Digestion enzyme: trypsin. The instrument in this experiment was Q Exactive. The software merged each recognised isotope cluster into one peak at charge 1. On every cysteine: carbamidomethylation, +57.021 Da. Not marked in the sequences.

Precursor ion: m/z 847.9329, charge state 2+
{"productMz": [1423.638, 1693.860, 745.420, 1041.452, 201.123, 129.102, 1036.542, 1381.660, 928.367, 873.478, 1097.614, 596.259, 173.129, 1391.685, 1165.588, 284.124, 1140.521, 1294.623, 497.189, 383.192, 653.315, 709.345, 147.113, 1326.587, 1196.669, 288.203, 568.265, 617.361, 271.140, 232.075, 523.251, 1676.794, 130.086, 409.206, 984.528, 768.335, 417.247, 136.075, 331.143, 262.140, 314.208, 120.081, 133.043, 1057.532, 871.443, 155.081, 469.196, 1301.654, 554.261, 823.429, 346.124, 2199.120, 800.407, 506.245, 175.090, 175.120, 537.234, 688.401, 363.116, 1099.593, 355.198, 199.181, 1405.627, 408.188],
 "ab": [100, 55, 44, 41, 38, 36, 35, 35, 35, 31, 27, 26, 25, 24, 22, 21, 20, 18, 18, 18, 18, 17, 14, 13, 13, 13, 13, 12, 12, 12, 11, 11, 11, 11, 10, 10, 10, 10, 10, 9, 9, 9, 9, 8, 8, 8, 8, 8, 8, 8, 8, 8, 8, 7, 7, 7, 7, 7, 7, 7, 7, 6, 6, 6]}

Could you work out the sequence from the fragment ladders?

Precursor m/z = 847.9329, charge = 2+, neutral mass = 1693.851 Da.

y series (read from the C-terminus; start 19.018, water plus a proton):
y1 175.120: +156.102 = R
y2 288.203: +113.083 = L/I
y3 417.247: +129.044 = E
y5 617.361: +200.114 = a gap that fits L/I + S, or T + V (order open)
y6 688.401: +71.040 = A
y7 745.420: +57.019 = G
y8 873.478: +128.058 = Q
y9 1036.542: +163.064 = Y
y10 1165.588: +129.046 = E
y11 1294.623: +129.035 = E
y12 1381.660: +87.037 = S
From the end of the y ladder to the whole peptide (MH+): 313.20 = an open gap

Here is the b series, read from the N-terminus and starting from a proton (1.007):
b2 201.123: +200.116 = a gap that fits L/I + S, or T + V (order open)
b3 314.208: +113.085 = L/I

Reading, N- to C-terminus: <gap 200.116>LSEEYQGA<gap 200.114>ELR (unresolved stretches are given as masses). L = Leu or Ile.

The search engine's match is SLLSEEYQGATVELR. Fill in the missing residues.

The gap of 200.116 is SL, calculated 200.116.
The gap of 200.114 is TV, calculated 200.116.
The peptide's calculated mass is 1693.852 Da.

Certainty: very high
Peaks accounted for: 136.075 [imm Y]; 173.129 [a2]; 175.120 [y1]; 201.123 [b2]; 288.203 [y2]; 314.208 [b3]; 346.124 [internal SEE]; 417.247 [y3]; 617.361 [y5]; 688.401 [y6]; 745.420 [y7]; 873.478 [y8]; 1036.542 [y9]; 1165.588 [y10]; 1294.623 [y11]; 1381.660 [y12]